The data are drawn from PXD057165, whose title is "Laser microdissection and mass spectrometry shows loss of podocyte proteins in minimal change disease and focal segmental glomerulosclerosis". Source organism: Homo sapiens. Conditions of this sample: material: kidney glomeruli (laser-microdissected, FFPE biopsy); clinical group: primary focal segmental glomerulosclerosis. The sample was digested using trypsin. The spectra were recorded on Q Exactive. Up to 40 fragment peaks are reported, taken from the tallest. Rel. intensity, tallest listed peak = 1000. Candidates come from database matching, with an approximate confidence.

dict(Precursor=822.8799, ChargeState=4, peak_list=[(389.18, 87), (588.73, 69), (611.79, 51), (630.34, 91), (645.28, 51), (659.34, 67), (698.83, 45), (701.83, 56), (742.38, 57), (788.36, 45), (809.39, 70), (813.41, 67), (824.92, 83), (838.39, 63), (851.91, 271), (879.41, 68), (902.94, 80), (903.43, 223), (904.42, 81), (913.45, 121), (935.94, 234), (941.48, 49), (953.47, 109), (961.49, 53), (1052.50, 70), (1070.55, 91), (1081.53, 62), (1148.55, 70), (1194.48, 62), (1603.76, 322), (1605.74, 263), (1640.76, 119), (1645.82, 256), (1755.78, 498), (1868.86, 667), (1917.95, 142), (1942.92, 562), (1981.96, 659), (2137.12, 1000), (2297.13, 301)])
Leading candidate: SSRPSM(+15.99)DSEGGSLLLDEDSEVFKM(+15.99)LQENR (0.90)
Chemical formula: C134H218N38O54S2 | Monoisotopic mass: 3287.4922 Da | Explained intensity: 37% | Cleavages seen: 8 of 28 | Neutral mass: 3287.490 Da | Order taken from the database: S1-E9, G10-S12, E17-V21, F22-M24, L25-R29
Ion assignments:
1868.86 → y15
1981.96 → y16
1755.78 → y14
1917.95 → y16-CH4SO
1640.76 → y13
389.18 → internal M(+15.99)LQ
1148.55 → y20(2+)
588.73 → b12-H2O(2+)
659.34 → y5
1081.53 → y8
1194.48 → b12
742.38 → y6-CH4SO
701.83 → b14-H2O(2+)
645.28 → b6-NH3
788.36 → y6-H2O